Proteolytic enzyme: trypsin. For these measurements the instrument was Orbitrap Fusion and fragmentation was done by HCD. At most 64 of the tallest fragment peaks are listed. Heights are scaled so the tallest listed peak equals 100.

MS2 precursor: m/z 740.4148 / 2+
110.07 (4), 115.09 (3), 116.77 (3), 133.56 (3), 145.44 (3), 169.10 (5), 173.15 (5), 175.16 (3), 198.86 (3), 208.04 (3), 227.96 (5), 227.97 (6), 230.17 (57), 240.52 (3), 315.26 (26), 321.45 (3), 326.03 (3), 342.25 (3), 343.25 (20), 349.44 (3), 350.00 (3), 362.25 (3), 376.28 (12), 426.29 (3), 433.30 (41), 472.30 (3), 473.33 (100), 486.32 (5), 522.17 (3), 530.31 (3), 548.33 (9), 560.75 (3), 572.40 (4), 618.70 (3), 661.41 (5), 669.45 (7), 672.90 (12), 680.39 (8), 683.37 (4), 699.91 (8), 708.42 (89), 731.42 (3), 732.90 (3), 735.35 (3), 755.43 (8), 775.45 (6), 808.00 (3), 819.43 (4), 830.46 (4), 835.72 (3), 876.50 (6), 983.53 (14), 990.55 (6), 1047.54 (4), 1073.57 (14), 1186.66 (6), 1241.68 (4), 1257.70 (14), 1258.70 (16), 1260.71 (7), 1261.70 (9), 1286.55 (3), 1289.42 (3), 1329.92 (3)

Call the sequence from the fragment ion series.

A precursor at m/z 740.4148 with charge 2+ means a neutral mass of 1478.815 Da.

Starting from water plus a proton (19.018), the y series reads from the C-terminus:
y1 376.28: +357.26 = K(+229.16)
y2 433.30: +57.02 = G
y3 548.33: +115.03 = D
y4 661.41: +113.08 = L/I
y5 775.45: +114.04 = N
y6 876.50: +101.05 = T
y7 990.55: +114.05 = N
Remaining mass between the last y ion and MH+: 489.27 = a gap (could be L/I + M(+15.99), or P + Y, after taking off the terminal +229.16, in either order)

b ladder, read from the N-terminal end, beginning with a proton (1.007):
b1 343.25: +342.24 = L/I with the terminal +229.16
b? 819.43: +476.18 = a gap of unknown composition
b? 1047.54: +228.11 = a gap (could be D + L/I, or E + V, or M + P, in either order)
From the last b ion up to MH+ less water: 414.27 = a gap (could be G + K(+229.16), in either order)

Between the cleavages of b 343.25 and y 990.55, by the precursor mass: 147.03 = M(+15.99)

So the match is [+229.1629]-IM[+15.9949]NTNIDGK[+229.1629], and its mass works out to 1478.817 Da. Caveat: nothing in these steps tells L from I.

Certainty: 0.99
Fragment assignments:
376.28	y1+
433.30	y2+
548.33	y3+
661.41	y4+
775.45	y5+
876.50	y6+
990.55	y7+
343.25	b1+
819.43	b5+
1047.54	b7+
530.31	y3-H2O+
1073.57	y8-CH4SO+
426.29	b2-CH4SO+
755.43	b5-CH4SO+
983.53	b7-CH4SO+
315.26	a1+
708.42	precursor-CH4SO++
731.42	precursor-H2O++
230.17	whole tag